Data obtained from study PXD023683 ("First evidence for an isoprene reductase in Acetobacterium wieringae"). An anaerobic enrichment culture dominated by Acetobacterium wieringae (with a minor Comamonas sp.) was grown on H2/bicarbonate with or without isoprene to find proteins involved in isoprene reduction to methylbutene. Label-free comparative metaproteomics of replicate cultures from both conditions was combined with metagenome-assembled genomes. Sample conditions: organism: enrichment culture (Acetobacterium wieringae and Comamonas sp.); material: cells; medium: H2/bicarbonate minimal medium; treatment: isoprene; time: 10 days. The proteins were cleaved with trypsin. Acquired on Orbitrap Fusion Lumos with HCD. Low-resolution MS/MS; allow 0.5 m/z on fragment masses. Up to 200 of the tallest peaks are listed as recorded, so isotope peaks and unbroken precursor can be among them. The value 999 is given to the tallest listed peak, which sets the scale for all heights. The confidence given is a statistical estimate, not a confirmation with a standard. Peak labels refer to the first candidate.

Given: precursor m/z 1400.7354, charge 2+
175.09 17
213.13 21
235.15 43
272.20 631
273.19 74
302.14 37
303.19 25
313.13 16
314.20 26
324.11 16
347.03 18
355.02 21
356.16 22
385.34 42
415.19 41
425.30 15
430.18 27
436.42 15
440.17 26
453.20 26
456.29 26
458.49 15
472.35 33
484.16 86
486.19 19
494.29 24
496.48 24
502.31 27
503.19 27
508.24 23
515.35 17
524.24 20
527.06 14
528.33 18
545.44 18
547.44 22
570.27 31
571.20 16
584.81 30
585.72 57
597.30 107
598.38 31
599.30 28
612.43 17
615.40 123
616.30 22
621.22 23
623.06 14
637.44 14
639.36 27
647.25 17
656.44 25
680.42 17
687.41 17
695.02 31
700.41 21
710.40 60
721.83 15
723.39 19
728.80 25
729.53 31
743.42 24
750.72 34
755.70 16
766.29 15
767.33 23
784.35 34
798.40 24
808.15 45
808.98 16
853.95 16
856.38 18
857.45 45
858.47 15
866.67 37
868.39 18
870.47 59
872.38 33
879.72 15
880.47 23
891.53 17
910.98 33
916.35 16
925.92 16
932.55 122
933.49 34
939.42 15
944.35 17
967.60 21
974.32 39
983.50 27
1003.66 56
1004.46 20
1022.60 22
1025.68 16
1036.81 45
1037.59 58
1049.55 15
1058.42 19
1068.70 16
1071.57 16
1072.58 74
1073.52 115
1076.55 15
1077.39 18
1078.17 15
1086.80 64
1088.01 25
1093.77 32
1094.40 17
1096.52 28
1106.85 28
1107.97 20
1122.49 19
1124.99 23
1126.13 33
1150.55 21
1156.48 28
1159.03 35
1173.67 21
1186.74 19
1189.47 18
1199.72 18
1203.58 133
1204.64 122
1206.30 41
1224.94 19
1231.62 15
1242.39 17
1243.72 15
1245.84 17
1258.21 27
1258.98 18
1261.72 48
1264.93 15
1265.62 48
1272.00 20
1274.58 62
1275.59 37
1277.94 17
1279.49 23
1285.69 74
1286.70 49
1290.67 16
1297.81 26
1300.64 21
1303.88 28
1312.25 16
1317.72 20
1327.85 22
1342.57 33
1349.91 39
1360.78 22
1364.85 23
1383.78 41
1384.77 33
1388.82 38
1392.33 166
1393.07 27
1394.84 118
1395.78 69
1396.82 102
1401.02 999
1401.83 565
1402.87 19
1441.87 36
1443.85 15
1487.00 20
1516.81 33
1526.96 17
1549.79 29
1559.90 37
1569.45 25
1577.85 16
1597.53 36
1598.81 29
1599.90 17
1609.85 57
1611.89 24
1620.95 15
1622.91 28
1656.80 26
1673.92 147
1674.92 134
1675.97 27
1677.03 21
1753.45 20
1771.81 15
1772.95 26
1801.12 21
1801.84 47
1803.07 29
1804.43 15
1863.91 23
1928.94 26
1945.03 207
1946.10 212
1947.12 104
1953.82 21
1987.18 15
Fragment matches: y1 (175.09); y2 (272.20); y4 (486.19); y6 (656.44); y8 (880.47); y11 (1203.58); y12 (1274.58); y14 (1549.79); y18 (1945.03); b3 (302.14); b5 (502.31); b6 (615.40); b14 (1526.96); b20^2+ (1073.52); b5-H2O (484.16); b6-H2O (597.30); b7-H2O (710.40); b10-H2O (1049.55); a7 (700.41); b6-H2O 13C (598.38); b6 13C (616.30); y11 13C (1204.64); y12 13C (1275.59); y18 13C (1946.10)
Proposed sequence: EGDTVLIKPNLAFQAPPESHAVVDPR
Est. probability: 90%
Modifications: none | Formula: C125H198N34O39 | Explained intensity: 24% | Backbone bonds with an ion: 12 of 25 | Stretches of unproven order: E1-D3, T4-V5, I7-K8, P9-A12, F13-Q14, P16-E18, S19-H20, A21-V22, V23-D24